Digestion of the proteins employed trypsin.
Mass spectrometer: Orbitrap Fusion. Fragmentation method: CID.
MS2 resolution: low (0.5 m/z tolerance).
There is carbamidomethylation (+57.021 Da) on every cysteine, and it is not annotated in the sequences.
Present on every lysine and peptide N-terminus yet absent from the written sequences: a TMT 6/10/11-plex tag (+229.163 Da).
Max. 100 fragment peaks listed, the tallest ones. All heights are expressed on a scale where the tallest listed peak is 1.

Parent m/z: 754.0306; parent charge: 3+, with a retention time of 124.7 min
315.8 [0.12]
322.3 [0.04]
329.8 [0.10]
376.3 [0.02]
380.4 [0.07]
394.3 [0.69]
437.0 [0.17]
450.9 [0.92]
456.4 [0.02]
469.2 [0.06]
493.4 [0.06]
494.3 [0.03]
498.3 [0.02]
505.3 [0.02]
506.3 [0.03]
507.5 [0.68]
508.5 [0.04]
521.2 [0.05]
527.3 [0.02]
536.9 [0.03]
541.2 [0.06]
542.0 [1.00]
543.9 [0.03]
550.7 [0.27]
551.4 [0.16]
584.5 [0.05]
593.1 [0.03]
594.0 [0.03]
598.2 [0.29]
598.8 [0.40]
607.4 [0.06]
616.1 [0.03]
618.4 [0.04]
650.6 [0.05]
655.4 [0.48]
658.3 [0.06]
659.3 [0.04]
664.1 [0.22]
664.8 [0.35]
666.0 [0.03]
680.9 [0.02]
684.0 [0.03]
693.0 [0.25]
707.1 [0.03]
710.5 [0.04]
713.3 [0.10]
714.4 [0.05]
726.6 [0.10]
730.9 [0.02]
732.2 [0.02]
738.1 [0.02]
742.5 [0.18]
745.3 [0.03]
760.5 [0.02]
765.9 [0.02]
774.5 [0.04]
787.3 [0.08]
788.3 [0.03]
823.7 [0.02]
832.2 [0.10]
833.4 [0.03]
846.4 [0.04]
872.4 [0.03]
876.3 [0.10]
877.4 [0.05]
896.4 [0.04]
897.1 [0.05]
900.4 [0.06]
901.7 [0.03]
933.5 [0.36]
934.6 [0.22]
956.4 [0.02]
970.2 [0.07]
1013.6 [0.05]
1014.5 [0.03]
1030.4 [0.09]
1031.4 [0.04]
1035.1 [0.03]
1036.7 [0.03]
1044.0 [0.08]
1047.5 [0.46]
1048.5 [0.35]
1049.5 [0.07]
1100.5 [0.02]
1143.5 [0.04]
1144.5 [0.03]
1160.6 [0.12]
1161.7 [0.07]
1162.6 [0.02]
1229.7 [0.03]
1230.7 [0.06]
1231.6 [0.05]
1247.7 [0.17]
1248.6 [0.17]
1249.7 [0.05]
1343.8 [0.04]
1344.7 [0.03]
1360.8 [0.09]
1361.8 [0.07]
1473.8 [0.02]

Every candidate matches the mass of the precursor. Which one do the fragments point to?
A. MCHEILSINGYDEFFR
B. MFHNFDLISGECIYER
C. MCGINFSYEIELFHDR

(A)
Counting the matched b and y ions gives 30 for A, 7 for B and 1 for C.

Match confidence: 99%
Fragment assignments: 322.3 -> y2; 469.2 -> y3; 598.2 -> y4; 713.3 -> y5; 876.3 -> y6; 933.5 -> y7; 1047.5 -> y8; 1160.6 -> y9; 1247.7 -> y10; 1360.8 -> y11; 680.9 -> y11(2+); 1473.8 -> y12; 521.2 -> b2; 658.3 -> b3; 329.8 -> b3(2+); 787.3 -> b4; 394.3 -> b4(2+); 900.4 -> b5; 450.9 -> b5(2+); 1013.6 -> b6; 507.5 -> b6(2+); 1100.5 -> b7; 550.7 -> b7(2+); 607.4 -> b8(2+); 664.8 -> b9(2+); 693.0 -> b10(2+); 774.5 -> b11(2+); 832.2 -> b12(2+); 1030.4 -> y8-17; 655.4 -> b9-18(2+); 493.4 -> a2; 659.3 -> b3+i; 714.4 -> y5+i; 788.3 -> b4+i; 877.4 -> y6+i; 934.6 -> y7+i; 1014.5 -> b6+i; 1031.4 -> y8-17+i; 1048.5 -> y8+i; 1161.7 -> y9+i; 1361.8 -> y11+i